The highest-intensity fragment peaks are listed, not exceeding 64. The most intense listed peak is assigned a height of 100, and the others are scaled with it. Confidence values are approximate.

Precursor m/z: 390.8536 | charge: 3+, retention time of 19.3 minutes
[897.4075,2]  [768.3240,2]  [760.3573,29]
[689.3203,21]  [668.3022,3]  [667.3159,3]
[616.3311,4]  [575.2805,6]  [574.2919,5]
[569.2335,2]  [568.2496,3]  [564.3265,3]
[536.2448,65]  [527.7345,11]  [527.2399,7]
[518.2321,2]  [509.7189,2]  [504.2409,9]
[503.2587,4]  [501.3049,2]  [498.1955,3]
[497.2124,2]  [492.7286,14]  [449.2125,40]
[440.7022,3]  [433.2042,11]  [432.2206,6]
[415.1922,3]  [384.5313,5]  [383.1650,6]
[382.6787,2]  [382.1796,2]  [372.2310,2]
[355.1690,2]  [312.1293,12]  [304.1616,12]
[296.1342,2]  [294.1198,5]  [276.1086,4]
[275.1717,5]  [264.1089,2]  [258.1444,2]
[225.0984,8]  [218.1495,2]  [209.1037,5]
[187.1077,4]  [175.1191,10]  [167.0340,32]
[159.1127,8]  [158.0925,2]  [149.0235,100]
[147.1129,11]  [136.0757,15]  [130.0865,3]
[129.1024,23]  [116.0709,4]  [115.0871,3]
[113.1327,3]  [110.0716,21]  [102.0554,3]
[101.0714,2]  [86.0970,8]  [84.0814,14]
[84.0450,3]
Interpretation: VSSHANAAQ(+0.98)ER 80% / VSSHAN(+0.98)AAQER 20%
Too few site-determining ions to place the modification firmly.
Source protein: Caveolae-associated protein 3 (CAVIN3, Q969G5)
Species: Homo sapiens
Peak identities for the leading candidate:
| m/z | ion |
|---|---|
| 175.1191 | y1 +R |
| 304.1616 | y2 +E |
| 433.2042 | y3 +Q(+0.98) |
| 504.2409 | y4 +A |
| 575.2805 | y5 +A |
| 689.3203 | y6 +N |
| 760.3573 | y7 +A |
| 449.2125 | y8++ +H |
| 492.7286 | y9++ +S |
| 536.2448 | y10++ +S |
| 187.1077 | b2 +VS |
| 667.3159 | b7 |
| 158.0925 | y1-NH3 |
| 415.1922 | y3-H2O |
| 440.7022 | y8-NH3++ |
| 527.2399 | y10-H2O++ |
| 527.7345 | y10-NH3++ |
| 159.1127 | a2 |
| 209.1037 | int. HA |
| 225.0984 | int. SH |
| 294.1198 | int. SSH-H2O |
| 296.1342 | int. SHA |
| 312.1293 | int. SSH |
| 383.1650 | int. SSHA |
| 84.0450 | imm(E-H2O) |
| 102.0554 | imm(E) |
| 110.0716 | imm(H) |

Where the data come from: Sample source (organism): Homo sapiens. Sample details: material: glioblastoma cell line cells. For these spectra the fragmentation method was HCD.